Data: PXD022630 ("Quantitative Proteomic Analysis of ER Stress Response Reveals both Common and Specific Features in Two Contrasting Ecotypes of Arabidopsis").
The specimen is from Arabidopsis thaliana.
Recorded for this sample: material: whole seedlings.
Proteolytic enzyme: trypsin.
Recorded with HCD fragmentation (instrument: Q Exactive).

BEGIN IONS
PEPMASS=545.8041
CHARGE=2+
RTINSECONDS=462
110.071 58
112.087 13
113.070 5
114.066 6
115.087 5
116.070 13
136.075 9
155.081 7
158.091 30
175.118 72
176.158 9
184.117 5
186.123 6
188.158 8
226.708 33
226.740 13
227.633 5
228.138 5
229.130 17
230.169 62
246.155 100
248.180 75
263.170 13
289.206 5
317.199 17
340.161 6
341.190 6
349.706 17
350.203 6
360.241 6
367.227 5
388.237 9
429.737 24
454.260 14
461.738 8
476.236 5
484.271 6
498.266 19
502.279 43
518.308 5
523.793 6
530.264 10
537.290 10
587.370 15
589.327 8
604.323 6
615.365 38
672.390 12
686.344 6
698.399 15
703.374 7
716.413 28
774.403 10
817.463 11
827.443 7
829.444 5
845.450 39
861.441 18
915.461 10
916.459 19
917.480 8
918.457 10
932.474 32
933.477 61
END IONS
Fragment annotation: {"imm R-NH3": 112.087, "y1-NH3": 158.091, "y1": 175.118, "y2-NH3": 229.130, "tag ion": 230.169, "y2": 246.155, "a1": 289.206, "b1": 317.199, "a2": 360.241, "b2": 388.237, "y4": 476.236, "b3-H2O": 484.271, "b3": 502.279, "p-NH3²⁺": 537.290, "a4": 587.370, "y5": 589.327, "b4": 615.365, "y6-NH3": 686.344, "b5-H2O": 698.399, "y6": 703.374, "b5": 716.413, "y7": 774.403, "a6": 817.463, "b6-H2O": 827.443, "b6": 845.450}
Candidate: [TMT6plex]-SANLTEAR 0.99
Modified residues: a TMT 6/10/11-plex tag on the N-terminus
Molecular formula: C42[13C]4H80N13[15N]O16
Matched intensity: 50%
Backbone bonds with an ion: 7 of 7
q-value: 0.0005
Source protein: NADH dehydrogenase [ubiquinone] 1 alpha subcomplex subunit 6 (At3g12260, Q9LHI0)
Location: 16-23
Species: Arabidopsis thaliana
Cleavage: one end was not made by the enzyme
Order not shown by the fragments: none